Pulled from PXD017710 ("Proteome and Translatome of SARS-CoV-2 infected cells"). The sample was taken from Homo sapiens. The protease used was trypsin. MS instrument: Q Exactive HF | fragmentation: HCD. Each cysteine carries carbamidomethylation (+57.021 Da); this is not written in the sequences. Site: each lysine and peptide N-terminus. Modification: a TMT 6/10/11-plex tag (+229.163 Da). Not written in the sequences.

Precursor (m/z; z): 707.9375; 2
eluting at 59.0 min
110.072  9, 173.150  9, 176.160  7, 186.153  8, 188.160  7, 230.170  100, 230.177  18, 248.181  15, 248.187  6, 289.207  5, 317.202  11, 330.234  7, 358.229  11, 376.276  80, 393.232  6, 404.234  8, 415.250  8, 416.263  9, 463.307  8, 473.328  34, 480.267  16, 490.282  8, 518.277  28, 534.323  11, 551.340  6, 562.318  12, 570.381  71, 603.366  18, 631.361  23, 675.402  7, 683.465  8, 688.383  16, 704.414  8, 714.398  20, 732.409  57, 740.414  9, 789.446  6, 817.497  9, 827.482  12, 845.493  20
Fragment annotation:
230.17: whole tag
376.28: y1
570.38: y3
732.41: b5
473.33: y2
518.28: b3
631.36: b4
845.49: b6
714.40: b5-H2O
603.37: a4
827.48: b6-H2O
317.20: b1
817.50: a6
683.47: y4
490.28: a3
404.23: b2
704.41: a5
289.21: a1
Peptide call: SSNLTLPPK
Match probability: 0.99
Modified residues: only the fixed ones
Calculated monoisotopic mass: 1413.8597 Da
Error: +0.5 ppm
From protein: Tripeptidyl-peptidase 2 (TPP2, P29144)
Position in protein: 936-944
Measured neutral mass: 1413.860 Da
Order not fixed by the main ion series: none